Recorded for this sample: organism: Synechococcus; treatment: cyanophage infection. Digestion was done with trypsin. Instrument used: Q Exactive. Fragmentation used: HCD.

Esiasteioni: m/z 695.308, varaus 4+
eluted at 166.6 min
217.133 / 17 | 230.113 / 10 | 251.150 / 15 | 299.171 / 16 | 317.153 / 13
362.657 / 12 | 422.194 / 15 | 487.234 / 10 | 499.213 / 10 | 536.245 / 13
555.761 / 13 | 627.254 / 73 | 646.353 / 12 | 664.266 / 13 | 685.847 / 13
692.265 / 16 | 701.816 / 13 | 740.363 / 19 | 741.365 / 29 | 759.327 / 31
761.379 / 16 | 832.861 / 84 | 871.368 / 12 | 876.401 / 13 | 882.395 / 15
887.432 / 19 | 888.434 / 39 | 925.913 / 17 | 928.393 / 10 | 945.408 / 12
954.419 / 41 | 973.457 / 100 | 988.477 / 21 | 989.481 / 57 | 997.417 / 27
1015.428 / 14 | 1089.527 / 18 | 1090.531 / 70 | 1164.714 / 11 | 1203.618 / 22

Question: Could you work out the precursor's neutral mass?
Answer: Take the m/z, subtract 1.00728, multiply what remains by 4, and you get 2777.203 Da.

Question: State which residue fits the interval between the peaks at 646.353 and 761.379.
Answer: Here the gap is 115.026, a match for aspartate (D) with its residue mass of 115.027.

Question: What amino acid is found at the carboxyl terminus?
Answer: Residue: arginine (R).

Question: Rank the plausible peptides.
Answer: LHSEC[+57.0215]PFGSVFDEYHPN[+0.9840]DSAALER
Conf.: 0.99
Other contenders: none in contention

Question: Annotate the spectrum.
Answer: 230.113 int. SAA; 251.150 b2; 362.657 b6^2+; 487.234 y9^2+; 499.213 b9-18^2+; 555.761 y10^2+; 627.254 b5; 646.353 y6; 701.816 y12^2+; 759.327 y13^2+; 761.379 y7; 832.861 y14^2+; 871.368 b7; 876.401 y8; 882.395 y15^2+; 925.913 y16^2+; 928.393 b8; 945.408 y17-18^2+; 954.419 y17^2+; 973.457 y9; 997.417 b9-18; 1015.428 b9

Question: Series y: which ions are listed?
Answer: y6, y7, y8, y9, y10, y12, y13, y14, y15, y16 and y17.